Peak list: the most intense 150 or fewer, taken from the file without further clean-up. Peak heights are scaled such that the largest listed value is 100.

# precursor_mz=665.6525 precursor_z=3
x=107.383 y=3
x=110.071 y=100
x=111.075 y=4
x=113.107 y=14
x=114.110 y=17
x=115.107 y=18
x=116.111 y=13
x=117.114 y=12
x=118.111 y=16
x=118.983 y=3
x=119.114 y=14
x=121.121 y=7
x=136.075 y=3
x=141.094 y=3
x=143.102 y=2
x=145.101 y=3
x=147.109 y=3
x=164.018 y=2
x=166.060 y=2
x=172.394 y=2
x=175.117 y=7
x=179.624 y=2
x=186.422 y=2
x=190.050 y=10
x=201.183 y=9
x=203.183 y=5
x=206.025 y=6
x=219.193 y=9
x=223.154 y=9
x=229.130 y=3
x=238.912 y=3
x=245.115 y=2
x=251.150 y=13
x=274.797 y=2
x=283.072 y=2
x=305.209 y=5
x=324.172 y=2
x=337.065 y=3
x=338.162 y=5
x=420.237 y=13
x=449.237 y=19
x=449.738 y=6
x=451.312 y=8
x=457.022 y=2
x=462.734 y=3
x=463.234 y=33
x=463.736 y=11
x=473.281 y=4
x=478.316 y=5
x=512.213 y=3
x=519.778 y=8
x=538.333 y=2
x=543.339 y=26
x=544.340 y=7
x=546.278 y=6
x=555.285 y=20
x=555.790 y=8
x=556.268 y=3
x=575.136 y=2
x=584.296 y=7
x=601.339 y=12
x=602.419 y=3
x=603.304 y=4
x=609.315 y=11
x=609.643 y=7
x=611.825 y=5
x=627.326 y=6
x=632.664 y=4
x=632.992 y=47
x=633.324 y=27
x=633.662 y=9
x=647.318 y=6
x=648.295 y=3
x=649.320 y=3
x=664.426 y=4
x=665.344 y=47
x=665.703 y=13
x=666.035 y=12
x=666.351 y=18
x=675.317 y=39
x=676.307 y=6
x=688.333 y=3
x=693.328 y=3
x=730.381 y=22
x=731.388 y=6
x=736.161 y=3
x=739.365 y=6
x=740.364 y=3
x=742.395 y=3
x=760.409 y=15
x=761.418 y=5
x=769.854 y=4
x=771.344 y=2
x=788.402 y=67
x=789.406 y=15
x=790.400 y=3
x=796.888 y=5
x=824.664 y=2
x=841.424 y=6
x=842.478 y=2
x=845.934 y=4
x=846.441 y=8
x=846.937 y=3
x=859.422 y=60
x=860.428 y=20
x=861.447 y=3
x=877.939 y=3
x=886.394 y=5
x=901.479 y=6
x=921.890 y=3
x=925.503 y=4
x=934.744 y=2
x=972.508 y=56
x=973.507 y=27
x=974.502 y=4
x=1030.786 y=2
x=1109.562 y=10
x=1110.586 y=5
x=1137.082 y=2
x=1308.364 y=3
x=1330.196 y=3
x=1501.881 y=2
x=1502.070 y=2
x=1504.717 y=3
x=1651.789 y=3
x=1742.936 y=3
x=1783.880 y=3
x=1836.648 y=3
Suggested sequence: [+304.2054]-DGS[+79.9663]ELHLEEQNLRA
Confidence: high, 99%
Not ruled out: -
Modifications: an iTRAQ 8-plex tag on the N-terminus and phosphorylation on S3; Chemical formula: C73[13C]7H132N24[15N]O32P; Theoretical neutral mass: 1993.9413 Da; Precursor mass error: -2.8 ppm; Share of listed intensity explained: 63%; Bond coverage: 8 of 13; Taxon: Phaeodactylum tricornutum; Observed mass: 1993.936 Da
Peak assignments: Imm-H 110.071; Imm-H 13C 111.075; tag reporter 113.107; tag reporter 114.110; tag reporter 115.107; tag reporter 116.111; tag reporter 117.114; tag reporter 118.111; tag reporter 119.114; tag reporter 121.121; internal LH-CO 223.154; y2-NH3 229.130; internal LH 251.150; cleaved tag 305.209; b1 420.237; b6-H3PO4++ 463.234; b6-H3PO4++ 13C 463.736; y4 473.281; b7-H3PO4++ 519.778; b3-H3PO4 546.278; y9++ 555.285; y9++ 13C 555.790; b8-H3PO4++ 584.296; y5 601.339; y10++ 611.825; parent-H3PO4+++ 632.992; parent-H3PO4+++ 13C 633.324; parent-H3PO4+++ 13C2 633.662; b4-H3PO4 675.317; y6 730.381; y6 13C 731.388; y13-H3PO4++ 739.365; b5-H3PO4 788.402; b5-H3PO4 13C 789.406; y7 859.422; y7 13C 860.428; y8 972.508; y8 13C 973.507; y8 13C2 974.502; y9 1109.562

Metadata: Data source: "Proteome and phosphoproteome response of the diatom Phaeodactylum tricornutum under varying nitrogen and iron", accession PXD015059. Sample source (organism): Phaeodactylum tricornutum. The sample: material: cells. The proteins were cleaved with trypsin. The spectra were recorded on LTQ Orbitrap Velos.